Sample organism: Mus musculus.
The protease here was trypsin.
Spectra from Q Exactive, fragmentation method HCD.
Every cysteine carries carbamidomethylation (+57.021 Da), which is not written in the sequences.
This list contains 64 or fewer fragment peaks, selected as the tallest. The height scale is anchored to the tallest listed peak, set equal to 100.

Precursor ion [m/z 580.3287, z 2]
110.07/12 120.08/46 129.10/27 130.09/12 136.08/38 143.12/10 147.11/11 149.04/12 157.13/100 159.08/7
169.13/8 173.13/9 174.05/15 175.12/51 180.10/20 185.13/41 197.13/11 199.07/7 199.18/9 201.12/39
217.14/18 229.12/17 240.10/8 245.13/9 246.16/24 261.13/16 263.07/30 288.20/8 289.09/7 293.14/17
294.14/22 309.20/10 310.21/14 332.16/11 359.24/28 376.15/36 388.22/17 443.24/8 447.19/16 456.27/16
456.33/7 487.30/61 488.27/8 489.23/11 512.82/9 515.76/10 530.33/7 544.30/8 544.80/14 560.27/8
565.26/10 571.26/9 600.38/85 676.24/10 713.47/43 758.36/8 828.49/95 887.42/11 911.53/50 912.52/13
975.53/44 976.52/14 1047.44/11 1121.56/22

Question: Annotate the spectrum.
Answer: 175.12 [y1 +R], 246.16 [y2 +A], 359.24 [y3 +L], 487.30 [y4 +Q], 600.38 [y5 +L], 713.47 [y6 +L], 828.49 [y7 +D], 975.53 [y8 +M(+15.99)], 488.27 [y8++], 185.13 [b2 +AL], 332.16 [b3 +M(+15.99)], 447.19 [b4 +D], 560.27 [b5 +L], 911.53 [y8-CH4SO], 456.27 [y8-CH4SO++], 157.13 [a2], 201.12 [DL-CO internal], 229.12 [DL internal], 261.13 [LM(+15.99) internal], 263.07 [M(+15.99)D internal], 376.15 [LM(+15.99)D internal]

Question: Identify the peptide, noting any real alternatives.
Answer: ALM(+15.99)DLLQLAR 0.99

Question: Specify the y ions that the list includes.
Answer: y1, y2, y3, y4, y5, y6, y7 and y8.